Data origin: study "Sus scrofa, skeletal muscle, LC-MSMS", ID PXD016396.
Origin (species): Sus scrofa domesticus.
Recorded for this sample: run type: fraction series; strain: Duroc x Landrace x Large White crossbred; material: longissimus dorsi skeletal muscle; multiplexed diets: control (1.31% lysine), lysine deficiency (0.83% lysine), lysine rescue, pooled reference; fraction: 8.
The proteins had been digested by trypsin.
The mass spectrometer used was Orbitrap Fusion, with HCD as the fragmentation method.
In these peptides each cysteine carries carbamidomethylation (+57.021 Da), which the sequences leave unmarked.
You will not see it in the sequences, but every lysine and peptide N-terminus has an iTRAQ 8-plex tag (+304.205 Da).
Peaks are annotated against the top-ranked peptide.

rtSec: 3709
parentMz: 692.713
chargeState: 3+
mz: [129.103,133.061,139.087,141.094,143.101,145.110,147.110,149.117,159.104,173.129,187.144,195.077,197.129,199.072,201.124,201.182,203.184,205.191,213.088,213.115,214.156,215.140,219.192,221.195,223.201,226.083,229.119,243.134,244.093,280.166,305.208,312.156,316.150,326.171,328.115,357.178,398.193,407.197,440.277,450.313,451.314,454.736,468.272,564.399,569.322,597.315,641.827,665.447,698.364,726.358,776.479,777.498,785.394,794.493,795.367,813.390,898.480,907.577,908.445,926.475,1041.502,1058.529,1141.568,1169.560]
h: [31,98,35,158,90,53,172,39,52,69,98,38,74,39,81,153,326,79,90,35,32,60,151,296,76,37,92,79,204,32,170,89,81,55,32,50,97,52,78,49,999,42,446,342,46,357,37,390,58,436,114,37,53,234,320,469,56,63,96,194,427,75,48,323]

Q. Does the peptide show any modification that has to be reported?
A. None.

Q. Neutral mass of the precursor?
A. 2075.117 Da, obtained as 3 × (m/z − 1.00728).

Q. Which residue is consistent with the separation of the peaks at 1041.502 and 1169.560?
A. Gap of 128.058 observed, consistent with residue mass 128.059 for glutamine (Q).

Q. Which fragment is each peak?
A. 451.314 -> y1 +K | 564.399 -> y2 +L | 665.447 -> y3 +T | 794.493 -> y4 +E | 907.577 -> y5 +L | 468.272 -> b1 +Y | 597.315 -> b2 +E | 726.358 -> b3 +E | 813.390 -> b4 +S | 926.475 -> b5 +L | 1041.502 -> b6 +D | 1169.560 -> b7 +Q | 776.479 -> y4-H2O | 440.277 -> a1 | 569.322 -> a2 | 698.364 -> a3 | 785.394 -> a4 | 898.480 -> a5 | 1141.568 -> a7 | 173.129 -> internal SL-CO | 187.144 -> internal TL-CO | 197.129 -> internal TL-H2O | 201.124 -> internal SL | 215.140 -> internal TL | 229.119 -> internal LD | 243.134 -> internal LE | 244.093 -> internal DQ | 316.150 -> internal SLD | 357.178 -> internal LDQ

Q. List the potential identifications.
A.
  YEESLDQLETLK, confident

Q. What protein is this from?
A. Myosin-2 (MYH2, Q9TV63), residues 1492 to 1503 (shared; other genes: 12).

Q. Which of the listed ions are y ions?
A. y1, y2, y3, y4 and y5.

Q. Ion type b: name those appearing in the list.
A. b1, b2, b3, b4, b5, b6 and b7.

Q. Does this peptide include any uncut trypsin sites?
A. Zero.